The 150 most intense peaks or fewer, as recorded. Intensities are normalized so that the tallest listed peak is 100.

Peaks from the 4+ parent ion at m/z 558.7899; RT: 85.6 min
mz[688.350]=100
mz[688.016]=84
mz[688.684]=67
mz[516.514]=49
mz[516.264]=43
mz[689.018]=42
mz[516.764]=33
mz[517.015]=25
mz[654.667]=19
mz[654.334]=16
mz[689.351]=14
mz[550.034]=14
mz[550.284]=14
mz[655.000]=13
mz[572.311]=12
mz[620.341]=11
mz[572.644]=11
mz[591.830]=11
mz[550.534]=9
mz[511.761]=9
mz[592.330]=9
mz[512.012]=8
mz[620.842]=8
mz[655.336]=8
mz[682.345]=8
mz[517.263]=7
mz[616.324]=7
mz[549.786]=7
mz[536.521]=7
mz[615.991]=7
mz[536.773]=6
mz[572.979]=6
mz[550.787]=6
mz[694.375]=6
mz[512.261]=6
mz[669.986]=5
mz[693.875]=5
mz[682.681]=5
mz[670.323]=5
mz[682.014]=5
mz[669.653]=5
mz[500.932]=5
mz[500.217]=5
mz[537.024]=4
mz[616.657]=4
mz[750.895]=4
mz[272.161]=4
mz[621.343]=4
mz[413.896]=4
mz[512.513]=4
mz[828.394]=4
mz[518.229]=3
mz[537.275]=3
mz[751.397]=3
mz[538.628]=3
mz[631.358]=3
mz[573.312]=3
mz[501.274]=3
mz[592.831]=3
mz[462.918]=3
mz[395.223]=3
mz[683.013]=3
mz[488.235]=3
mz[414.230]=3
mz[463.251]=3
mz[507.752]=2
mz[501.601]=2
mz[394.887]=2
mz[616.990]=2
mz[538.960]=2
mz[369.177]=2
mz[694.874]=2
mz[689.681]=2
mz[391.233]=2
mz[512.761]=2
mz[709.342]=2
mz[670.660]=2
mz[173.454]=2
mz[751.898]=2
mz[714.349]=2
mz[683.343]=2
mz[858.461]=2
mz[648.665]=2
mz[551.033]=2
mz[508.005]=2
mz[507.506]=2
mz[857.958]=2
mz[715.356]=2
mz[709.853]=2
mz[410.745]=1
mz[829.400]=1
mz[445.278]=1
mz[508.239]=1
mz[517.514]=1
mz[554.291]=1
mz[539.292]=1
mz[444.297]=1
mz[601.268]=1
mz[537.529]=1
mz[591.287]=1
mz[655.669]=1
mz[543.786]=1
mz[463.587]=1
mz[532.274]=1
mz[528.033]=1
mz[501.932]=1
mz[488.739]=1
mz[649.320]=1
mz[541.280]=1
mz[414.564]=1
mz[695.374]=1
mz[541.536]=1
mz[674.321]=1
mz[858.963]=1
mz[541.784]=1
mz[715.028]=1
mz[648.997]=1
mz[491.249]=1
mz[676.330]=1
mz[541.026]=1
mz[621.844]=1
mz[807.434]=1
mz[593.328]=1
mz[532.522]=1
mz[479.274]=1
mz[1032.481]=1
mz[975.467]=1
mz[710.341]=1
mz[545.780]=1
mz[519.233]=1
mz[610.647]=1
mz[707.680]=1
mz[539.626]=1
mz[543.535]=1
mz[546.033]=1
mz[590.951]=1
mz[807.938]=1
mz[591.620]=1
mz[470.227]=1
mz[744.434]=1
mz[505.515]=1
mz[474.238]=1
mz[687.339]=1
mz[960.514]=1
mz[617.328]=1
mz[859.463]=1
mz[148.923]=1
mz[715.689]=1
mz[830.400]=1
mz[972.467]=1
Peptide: AVTN(deam)MTLNFGPQHPAAHGVLR
Probability: 98%
Modifications: deamidation on N4
Precursor error: +1.6 ppm
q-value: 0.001
From protein: NADH dehydrogenase [ubiquinone] iron-sulfur protein 2, mitochondrial (Ndufs2, Q91WD5)
Protein positions: 76-96
Measured neutral mass: 2231.130 Da
Stretches of unproven order: A1-V2, P11-Q12, P14-H17, G18-R21
Peak labels: 688.350 -> y19^3 M+1 | 688.016 -> y19^3 | 688.684 -> y19^3 M+2 | 516.514 -> y19^4 M+1 | 516.264 -> y19^4 | 689.018 -> y19^3 M+3 | 516.764 -> y19^4 M+2 | 517.015 -> y19^4 M+3 | 654.667 -> y18^3 M+1 | 654.334 -> y18^3 | 655.000 -> y18^3 M+2 | 572.311 -> y16^3 | 620.341 -> y12^2 | 572.644 -> y16^3 M+1 | 591.830 -> y11^2 | 592.330 -> y11^2 M+1 | 620.842 -> y12^2 M+1 | 655.336 -> y18^3 M+3 | 616.324 -> y17^3 M+1 | 615.991 -> y17^3 | 572.979 -> y16^3 M+2 | 694.375 -> y13^2 M+1 | 693.875 -> y13^2 | 500.932 -> y14^3 | 500.217 -> b5-H2O | 616.657 -> y17^3 M+2 | 750.895 -> y14^2 | 272.161 -> b3 | 621.343 -> y12^2 M+2 | 413.896 -> y12^3 | 828.394 -> b8-H2O | 518.229 -> b5 | 751.397 -> y14^2 M+1 | 538.628 -> y15^3 | 573.312 -> y16^3 M+3 | 592.831 -> y11^2 M+2 | 462.918 -> y13^3 | 395.223 -> y11^3 M+1 | 414.230 -> y12^3 M+1 | 463.251 -> y13^3 M+1 | 394.887 -> y11^3 | 616.990 -> y17^3 M+3 | 538.960 -> y15^3 M+1 | 369.177 -> b4-H2O | 694.874 -> y13^2 M+2 | 751.898 -> y14^2 M+2 | 714.349 -> b7-H2O | 858.461 -> y16^2 M+1 | 857.958 -> y16^2 | 715.356 -> b7-H2O M+1 | 410.745 -> y8^2 | 829.400 -> b8-H2O M+1 | 554.291 -> precursor-H2O^4 | 539.292 -> y15^3 M+2 | 444.297 -> y4 | 601.268 -> b6-H2O | 463.587 -> y13^3 M+2 | 414.564 -> y12^3 M+2 | 695.374 -> y13^2 M+3 | 858.963 -> y16^2 M+2 | 621.844 -> y12^2 M+3 | 807.434 -> y15^2 | 593.328 -> y11^2 M+3 | 479.274 -> y9^2 | 1032.481 -> b10-H2O | 975.467 -> b9-H2O | 519.233 -> b5 M+1 | 539.626 -> y15^3 M+3 | 807.938 -> y15^2 M+1 | 859.463 -> y16^2 M+3 | 830.400 -> b8-H2O M+2

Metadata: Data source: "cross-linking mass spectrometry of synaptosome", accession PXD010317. The sample was obtained from Mus musculus. The sample: run type: fraction series; strain: C57BL/6; material: cerebellum; extract: synaptosome fraction; treatment: DSSO cross-linking; fraction: SCX fraction 17. Cleaved with trypsin. Tandem mass spectra were obtained on LTQ Orbitrap Elite by means of CID fragmentation.